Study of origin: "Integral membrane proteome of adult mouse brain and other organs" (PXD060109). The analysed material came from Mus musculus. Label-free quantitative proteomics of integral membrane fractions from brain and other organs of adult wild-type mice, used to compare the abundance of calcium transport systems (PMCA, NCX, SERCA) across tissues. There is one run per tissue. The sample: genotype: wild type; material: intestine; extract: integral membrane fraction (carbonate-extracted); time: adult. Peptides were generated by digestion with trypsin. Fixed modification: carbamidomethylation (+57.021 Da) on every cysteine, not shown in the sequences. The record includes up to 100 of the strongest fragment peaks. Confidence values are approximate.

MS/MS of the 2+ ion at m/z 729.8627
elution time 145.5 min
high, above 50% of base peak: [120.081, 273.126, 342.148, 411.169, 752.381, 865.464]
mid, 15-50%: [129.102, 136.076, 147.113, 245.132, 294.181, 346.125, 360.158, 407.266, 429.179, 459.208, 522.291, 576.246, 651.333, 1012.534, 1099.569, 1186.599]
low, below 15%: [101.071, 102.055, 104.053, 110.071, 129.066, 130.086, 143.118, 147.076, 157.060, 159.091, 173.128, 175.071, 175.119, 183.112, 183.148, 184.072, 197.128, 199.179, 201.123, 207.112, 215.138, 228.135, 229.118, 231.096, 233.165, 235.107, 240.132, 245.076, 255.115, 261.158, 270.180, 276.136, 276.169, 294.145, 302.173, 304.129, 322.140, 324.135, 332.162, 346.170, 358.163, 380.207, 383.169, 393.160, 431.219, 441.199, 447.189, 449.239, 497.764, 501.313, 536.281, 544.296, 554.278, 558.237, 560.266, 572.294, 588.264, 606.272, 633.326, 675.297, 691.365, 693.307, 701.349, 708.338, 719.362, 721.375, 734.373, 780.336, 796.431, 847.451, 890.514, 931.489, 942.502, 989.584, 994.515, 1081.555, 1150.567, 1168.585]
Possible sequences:
  [Formyl]-MLSSFLTEDLFK | 90%
Formula: C67H103N13O21S; Theoretical neutral mass: 1457.7112 Da; Error: -0.3 ppm; Bonds covered: 10 of 11; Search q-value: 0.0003; From protein: Aminopeptidase N (Anpep, P97449); Protein positions: 485-496; Neutral mass: 1457.711 Da; Stretches of unproven order: M1-L2
Fragment annotation: imm(E) (102.055) | imm(M) (104.053) | imm(F) (120.081) | y1-H2O (129.102) | y1-NH3 (130.086) | int. SS-CO (147.076) | y1 (147.113) | int. SS-H2O (157.060) | int. LS-CO (173.128) | int. SS (175.071) | int. LS-H2O (183.112) | int. LT-H2O (197.128) | int. LS (201.123) | int. SF-CO (207.112) | int. LT (215.138) | int. DL (229.118) | int. TE (231.096) | int. FL-CO (233.165) | int. SF (235.107) | int. ED (245.076) | a2 (245.132) | b2-H2O (255.115) | int. FL (261.158) | b2 (273.126) | y2-H2O (276.169) | y2 (294.181) | int. SSF-H2O (304.129) | int. SSF (322.140) | a3 (332.162) | b3-H2O (342.148) | int. TED (346.125) | int. EDL (358.163) | b3 (360.158) | y3 (407.266) | b4-H2O (429.179) | b4 (447.189) | int. SFLT (449.239) | int. LTED (459.208) | y8-H2O²⁺ (497.764) | y4 (522.291) | b5-H2O (576.246) | y5-H2O (633.326) | y5 (651.333) | y6-H2O (734.373) | y6 (752.381) | y7-H2O (847.451) | y7 (865.464) | y8-H2O (994.515) | y8 (1012.534) | y9-H2O (1081.555) | y9 (1099.569) | y10-H2O (1168.585) | y10 (1186.599)